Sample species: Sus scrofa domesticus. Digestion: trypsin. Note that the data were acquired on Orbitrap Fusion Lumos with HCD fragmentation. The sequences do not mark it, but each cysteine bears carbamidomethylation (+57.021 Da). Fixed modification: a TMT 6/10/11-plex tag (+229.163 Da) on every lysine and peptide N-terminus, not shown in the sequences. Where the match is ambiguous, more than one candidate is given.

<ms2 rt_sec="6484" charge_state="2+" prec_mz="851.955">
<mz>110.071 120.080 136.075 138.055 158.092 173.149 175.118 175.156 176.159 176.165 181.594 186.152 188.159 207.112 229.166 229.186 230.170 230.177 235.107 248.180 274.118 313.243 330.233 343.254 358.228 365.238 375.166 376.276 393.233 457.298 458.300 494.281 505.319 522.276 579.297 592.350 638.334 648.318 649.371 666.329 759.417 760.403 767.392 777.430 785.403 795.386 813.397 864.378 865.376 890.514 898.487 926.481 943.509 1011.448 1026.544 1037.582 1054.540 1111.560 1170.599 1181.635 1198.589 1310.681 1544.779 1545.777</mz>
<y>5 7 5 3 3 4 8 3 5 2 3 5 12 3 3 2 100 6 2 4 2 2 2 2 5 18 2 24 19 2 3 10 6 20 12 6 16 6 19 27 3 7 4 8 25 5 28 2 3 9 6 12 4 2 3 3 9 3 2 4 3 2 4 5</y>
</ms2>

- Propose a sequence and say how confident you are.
  1. YEGSFLQGSEK, very strong

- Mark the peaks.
  230.170 intact tag
813.397 b5
666.329 b4
785.403 a5
376.276 y1
522.276 b2
393.233 b1
649.371 y4
365.238 a1
638.334 a4
579.297 b3
926.481 b6
494.281 a2
1054.540 b7
890.514 y6
777.430 y5
120.080 immonium F
760.403 y5-NH3
505.319 y2
898.487 a6
648.318 b4-H2O
592.350 y3
795.386 b5-H2O
136.075 immonium Y
1181.635 y9
1037.582 y7
1026.544 a7
207.112 internal SF-CO
759.417 y5-H2O
1111.560 b8
1198.589 b9
1170.599 a9
235.107 internal SF
1310.681 y10

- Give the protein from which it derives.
  Complement component C6 (A0A8D1SWI7), residues 430 to 440 (not unique: other genes encoding it, 47).